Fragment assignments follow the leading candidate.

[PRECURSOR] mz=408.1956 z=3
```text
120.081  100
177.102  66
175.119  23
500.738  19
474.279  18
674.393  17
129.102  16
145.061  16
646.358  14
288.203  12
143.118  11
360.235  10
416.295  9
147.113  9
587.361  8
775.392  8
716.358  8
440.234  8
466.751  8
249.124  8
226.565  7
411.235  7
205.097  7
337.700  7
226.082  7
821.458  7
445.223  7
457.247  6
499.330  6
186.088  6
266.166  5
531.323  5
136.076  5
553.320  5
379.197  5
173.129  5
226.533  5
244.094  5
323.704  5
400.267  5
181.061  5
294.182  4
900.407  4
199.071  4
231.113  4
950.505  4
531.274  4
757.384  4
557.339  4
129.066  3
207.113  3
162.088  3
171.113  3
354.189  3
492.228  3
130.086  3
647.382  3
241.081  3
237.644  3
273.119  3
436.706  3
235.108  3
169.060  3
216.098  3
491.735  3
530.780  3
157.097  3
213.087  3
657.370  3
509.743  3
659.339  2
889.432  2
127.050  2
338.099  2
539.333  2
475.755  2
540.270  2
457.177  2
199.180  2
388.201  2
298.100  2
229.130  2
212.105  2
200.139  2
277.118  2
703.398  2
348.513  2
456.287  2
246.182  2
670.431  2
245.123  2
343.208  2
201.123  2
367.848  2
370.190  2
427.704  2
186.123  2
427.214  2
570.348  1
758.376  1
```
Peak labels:
120.08	Imm-F
175.12	y1
177.10	a2
200.14	y3-17^2
205.10	b2
216.10	EN-28 internal
226.08	EN-18 internal
244.09	EN internal
249.12	FE-28 internal
266.17	y4^2
277.12	FE internal
288.20	y2
379.20	y6-18^2
388.20	y6^2
416.30	y3
436.71	y7-17^2
445.22	y7^2
500.74	y8-18^2
509.74	y8^2
531.32	y4
646.36	y5
757.38	y6-18
758.38	y6-17
775.39	y6
889.43	y7
Suggested sequence: GFENEDDKLR
Est. probability: 0.99
Not ruled out: n/a
PTMs: none
Elemental formula: C51H79N15O20
Error: +2.0 ppm
Share of listed intensity explained: 49%
Source protein: Uncharacterized protein (Ferpe_0597, H9UB34)
Observed mass: 1221.565 Da
Peptide ends: one end was not made by the enzyme

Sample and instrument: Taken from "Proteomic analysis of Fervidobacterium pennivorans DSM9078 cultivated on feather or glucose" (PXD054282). The biological material was derived from Fervidobacterium pennivorans DSM 9078. The study asks which enzymes the thermophilic anaerobe Fervidobacterium pennivorans DSM 9078 uses to degrade chicken feather keratin. Cells were grown with feather or glucose as the sole carbon source, and both the cellular proteome and the exoproteome were analysed by label-free shotgun proteomics. Sample conditions: strain: DSM 9078; genome: CP003260. The proteins had been digested by trypsin. Instrument used: Orbitrap Exploris 480.